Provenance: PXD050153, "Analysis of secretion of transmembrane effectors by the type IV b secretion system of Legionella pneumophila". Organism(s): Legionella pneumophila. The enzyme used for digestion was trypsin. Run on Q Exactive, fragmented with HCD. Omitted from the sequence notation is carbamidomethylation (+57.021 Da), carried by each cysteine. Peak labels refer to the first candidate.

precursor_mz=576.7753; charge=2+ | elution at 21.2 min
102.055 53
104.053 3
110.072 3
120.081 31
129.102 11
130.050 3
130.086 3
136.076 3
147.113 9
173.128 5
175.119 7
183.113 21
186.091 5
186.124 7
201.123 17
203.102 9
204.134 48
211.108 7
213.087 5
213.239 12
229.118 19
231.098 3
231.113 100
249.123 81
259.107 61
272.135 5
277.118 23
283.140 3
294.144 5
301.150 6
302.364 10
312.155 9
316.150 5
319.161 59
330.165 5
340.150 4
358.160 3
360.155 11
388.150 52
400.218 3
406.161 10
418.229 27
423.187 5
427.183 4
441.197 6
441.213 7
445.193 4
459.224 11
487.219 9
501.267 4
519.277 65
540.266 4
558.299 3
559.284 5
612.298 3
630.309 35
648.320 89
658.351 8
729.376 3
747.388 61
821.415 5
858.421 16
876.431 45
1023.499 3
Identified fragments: y1+ +K = 147.113; y2+ +G = 204.134; y3+ +D = 319.161; y4+ +V = 418.229; y5+ +T = 519.277; y6+ +E = 648.320; y7+ +V = 747.388; y8+ +E = 876.431; y9+ +F = 1023.499; b2+ +EF = 277.118; b3+ +E = 406.161; y1-H2O+ = 129.102; y1-NH3+ = 130.086; y2-H2O+ = 186.124; y3-H2O+ = 301.150; y4-H2O+ = 400.218; y5-H2O+ = 501.267; y6-H2O+ = 630.309; y6-NH3++ = 316.150; y7-H2O+ = 729.376; y8-H2O+ = 858.421; b2-H2O+ = 259.107; b3-H2O+ = 388.150; b4-H2O+ = 487.219; a1+ = 102.055; a2+ = 249.123; int TV-CO = 173.128; int TV-H2O = 183.113; int TV = 201.123; int ET-CO = 203.102; int EV-H2O = 211.108; int ET-H2O = 213.087; int EV = 229.118; int ET = 231.098; int VET-H2O = 312.155; int VET = 330.165; int EVE-H2O = 340.150; int EVE = 358.160; int ETVD = 445.193; immonium F = 120.081
Likeliest peptide: EFEVETVDGK - firm, 99%
Mods: none; Elemental formula: C50H77N11O20; Monoisotopic mass: 1151.5346 Da; Precursor error: +1.2 ppm; Explained intensity: 80%; Cleavages seen: 9 of 9; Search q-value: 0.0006; Source protein: Adenosine monophosphate-protein hydrolase SidD (sidD, Q5ZSQ2); Precursor neutral mass: 1151.536 Da